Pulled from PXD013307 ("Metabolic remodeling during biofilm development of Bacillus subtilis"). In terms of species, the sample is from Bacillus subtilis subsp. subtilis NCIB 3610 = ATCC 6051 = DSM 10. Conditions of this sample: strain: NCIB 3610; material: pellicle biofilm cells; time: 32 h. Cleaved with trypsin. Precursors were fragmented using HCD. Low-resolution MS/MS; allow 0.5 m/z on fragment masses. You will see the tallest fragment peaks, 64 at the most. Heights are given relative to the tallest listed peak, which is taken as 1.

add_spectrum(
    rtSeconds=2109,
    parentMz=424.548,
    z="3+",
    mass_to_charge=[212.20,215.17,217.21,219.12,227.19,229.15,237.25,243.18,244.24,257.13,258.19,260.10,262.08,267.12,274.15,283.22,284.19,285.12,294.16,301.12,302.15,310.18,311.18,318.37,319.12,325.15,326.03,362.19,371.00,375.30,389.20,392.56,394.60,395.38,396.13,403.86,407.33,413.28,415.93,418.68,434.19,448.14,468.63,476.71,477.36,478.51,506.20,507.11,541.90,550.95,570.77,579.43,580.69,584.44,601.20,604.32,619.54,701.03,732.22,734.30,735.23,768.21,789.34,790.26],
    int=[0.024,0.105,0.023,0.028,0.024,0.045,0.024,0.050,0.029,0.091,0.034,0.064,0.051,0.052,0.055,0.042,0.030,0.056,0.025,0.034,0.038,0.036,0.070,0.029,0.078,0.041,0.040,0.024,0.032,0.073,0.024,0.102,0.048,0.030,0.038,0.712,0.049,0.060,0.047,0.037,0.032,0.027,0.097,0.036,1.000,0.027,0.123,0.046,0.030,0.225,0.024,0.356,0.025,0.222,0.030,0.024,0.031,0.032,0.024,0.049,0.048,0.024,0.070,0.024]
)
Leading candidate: NGFFGSRPFSR
ID confidence: 99%
Close rivals: n/a
Modifications: none | Elemental formula: C58H82N18O15 | Explained intensity: 51% | Bond coverage: 5 of 10 | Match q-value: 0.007 | Protein match: Uracil-DNA glycosylase (ung, P39615) | Position in protein: 195-205 | Measured neutral mass: 1270.622 Da | Order not fixed by the main ion series: G5-R7, P8-R11
Assignments: y4 at 506.20, y7²⁺ at 403.86, y8²⁺ at 477.36, y9²⁺ at 550.95, y10²⁺ at 579.43, b3 at 319.12, y8-H2O²⁺ or y8-NH3²⁺ at 468.63, y4+i at 507.11